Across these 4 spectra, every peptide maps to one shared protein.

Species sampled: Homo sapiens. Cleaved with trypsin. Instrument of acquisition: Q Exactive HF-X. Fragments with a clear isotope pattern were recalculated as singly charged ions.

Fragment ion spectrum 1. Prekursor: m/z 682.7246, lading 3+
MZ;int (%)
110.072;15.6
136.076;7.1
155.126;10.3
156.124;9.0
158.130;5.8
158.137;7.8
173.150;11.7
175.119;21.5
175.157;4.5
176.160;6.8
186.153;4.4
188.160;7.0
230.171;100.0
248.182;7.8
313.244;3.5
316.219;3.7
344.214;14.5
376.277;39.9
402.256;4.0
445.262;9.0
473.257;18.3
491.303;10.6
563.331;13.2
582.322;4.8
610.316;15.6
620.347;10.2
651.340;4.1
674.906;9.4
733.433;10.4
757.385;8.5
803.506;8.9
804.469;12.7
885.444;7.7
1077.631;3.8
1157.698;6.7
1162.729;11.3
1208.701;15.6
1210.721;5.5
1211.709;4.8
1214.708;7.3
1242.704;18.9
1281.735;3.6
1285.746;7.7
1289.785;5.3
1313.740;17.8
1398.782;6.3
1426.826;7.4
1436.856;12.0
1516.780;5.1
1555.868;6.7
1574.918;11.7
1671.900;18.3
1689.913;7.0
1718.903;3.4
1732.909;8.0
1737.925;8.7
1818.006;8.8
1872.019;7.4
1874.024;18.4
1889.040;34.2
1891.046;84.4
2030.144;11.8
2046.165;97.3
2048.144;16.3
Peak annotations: {"y1": 376.277, "y2": 491.303, "y3": 620.347, "y4": 733.433, "y5": 804.469, "y7": 1289.785, "y8": 1436.856, "b1": 344.214, "b2": 473.257, "b3": 610.316, "b4": 757.385, "b5": 885.444, "b6": 1242.704, "b7": 1313.740, "b8": 1426.826, "b9": 1555.868, "a1": 316.219, "a2": 445.262, "a3": 582.322, "a6": 1214.708, "a7": 1285.746, "precursor": 2046.165, "immonium H": 110.072, "cleaved tag": 230.171}
Peptide: [TMT6plex]-NEHFQK[TMT6plex]AIEDK[TMT6plex]
Estimated probability: 99%

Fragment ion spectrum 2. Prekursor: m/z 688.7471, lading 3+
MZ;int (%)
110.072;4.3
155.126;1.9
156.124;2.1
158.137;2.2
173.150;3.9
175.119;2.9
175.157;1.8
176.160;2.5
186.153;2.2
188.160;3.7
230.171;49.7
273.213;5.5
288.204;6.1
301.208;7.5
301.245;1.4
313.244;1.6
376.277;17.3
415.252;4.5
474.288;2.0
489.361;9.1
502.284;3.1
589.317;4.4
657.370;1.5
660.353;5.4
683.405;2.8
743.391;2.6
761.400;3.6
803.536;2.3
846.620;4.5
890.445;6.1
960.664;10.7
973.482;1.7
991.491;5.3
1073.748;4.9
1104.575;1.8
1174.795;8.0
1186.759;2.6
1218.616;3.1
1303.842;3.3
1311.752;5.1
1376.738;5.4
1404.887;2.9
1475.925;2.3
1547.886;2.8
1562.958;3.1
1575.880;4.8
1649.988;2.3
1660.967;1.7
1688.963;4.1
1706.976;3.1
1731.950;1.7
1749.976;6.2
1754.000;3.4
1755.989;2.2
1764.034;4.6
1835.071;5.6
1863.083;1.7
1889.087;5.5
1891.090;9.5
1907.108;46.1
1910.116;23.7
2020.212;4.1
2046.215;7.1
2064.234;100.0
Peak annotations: {"y1": 376.277, "y2": 489.361, "y3": 846.620, "y4": 960.664, "y5": 1073.748, "y6": 1174.795, "y7": 1303.842, "y8": 1404.887, "y9": 1475.925, "y10": 1562.958, "y11": 1649.988, "y12": 1764.034, "b1": 301.208, "b2": 415.252, "b3": 502.284, "b4": 589.317, "b5": 660.353, "b6": 761.400, "b7": 890.445, "b8": 991.491, "b9": 1104.575, "b10": 1218.616, "b11": 1575.880, "b12": 1688.963, "b6-H2O": 743.391, "b8-H2O": 973.482, "a1": 273.213, "a3": 474.288, "a11": 1547.886, "a12": 1660.967, "precursor": 2064.234, "cleaved tag": 230.171}
Peptide: [TMT6plex]-ANSSATETINK[TMT6plex]LK[TMT6plex]
Estimated probability: 99%

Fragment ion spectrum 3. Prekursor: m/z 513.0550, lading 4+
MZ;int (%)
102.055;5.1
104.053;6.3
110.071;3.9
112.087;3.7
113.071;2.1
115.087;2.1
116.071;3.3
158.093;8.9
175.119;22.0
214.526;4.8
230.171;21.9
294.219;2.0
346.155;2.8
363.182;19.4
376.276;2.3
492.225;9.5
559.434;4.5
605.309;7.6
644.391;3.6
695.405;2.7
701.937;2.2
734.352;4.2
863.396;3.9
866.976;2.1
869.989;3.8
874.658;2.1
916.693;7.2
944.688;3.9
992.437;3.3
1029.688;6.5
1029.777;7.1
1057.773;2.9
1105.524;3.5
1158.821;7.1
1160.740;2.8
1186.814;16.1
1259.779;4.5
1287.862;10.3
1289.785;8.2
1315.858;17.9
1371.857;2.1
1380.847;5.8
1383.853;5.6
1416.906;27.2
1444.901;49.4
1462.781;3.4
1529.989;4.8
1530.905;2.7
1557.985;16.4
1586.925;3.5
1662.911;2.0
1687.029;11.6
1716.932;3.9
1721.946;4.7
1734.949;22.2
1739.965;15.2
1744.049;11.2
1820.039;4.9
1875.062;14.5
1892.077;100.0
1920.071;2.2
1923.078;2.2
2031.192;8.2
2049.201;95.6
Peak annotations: {"y1": 175.119, "y3": 363.182, "y4": 492.225, "y5": 605.309, "y6": 734.352, "y7": 863.396, "y8": 992.437, "y9": 1105.524, "y10": 1462.781, "b1^2+": 294.219, "b2": 944.688, "b3": 1057.773, "b4": 1186.814, "b5": 1315.858, "b6": 1444.901, "b7": 1557.985, "b8": 1687.029, "b9": 1744.049, "y1-NH3": 158.093, "y3-NH3": 346.155, "a1": 559.434, "a2": 916.693, "a3": 1029.777, "a4": 1158.821, "a5": 1287.862, "a6": 1416.906, "a7": 1529.989, "precursor": 2049.201, "immonium E": 102.055, "immonium M": 104.053, "immonium R-NH3": 112.087, "cleaved tag": 230.171}
Peptide: [TMT6plex]-K[TMT6plex]K[TMT6plex]LEEELEGMR
Estimated probability: 99%

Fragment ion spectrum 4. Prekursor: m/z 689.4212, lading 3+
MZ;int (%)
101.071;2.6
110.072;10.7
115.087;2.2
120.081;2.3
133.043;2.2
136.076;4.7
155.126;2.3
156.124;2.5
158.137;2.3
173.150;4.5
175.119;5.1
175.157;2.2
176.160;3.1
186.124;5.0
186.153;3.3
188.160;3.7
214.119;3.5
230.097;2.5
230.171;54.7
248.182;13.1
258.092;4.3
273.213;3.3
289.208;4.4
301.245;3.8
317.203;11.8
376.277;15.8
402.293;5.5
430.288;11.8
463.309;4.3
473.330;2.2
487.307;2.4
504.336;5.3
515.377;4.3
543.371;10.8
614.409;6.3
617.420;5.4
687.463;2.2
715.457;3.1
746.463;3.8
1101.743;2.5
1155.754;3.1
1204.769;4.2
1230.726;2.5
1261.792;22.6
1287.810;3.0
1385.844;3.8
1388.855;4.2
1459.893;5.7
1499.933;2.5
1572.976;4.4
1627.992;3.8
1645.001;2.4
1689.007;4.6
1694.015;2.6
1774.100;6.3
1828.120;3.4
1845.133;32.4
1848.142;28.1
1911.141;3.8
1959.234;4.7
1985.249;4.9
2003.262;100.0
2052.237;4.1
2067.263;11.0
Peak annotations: {"y1": 376.277, "y2": 504.336, "y3": 617.420, "y4": 746.463, "y6": 1204.769, "b1": 317.203, "b2": 430.288, "b3": 543.371, "b4": 614.409, "b5": 715.457, "y2-NH3": 487.307, "y7-CH4SO": 1287.810, "y8-CH4SO": 1388.855, "y9-CH4SO": 1459.893, "y10-CH4SO": 1572.976, "b7-CH4SO": 1155.754, "b9-CH4SO": 1385.844, "a1": 289.208, "a2": 402.293, "a3": 515.377, "a5": 687.463, "immonium Q": 101.071, "cleaved tag": 230.171}
Peptide: [TMT6plex]-SLLATM[Oxidation]K[TMT6plex]TELQK[TMT6plex]
Estimated probability: 99%

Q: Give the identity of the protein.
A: Desmoplakin (DSP, P15924).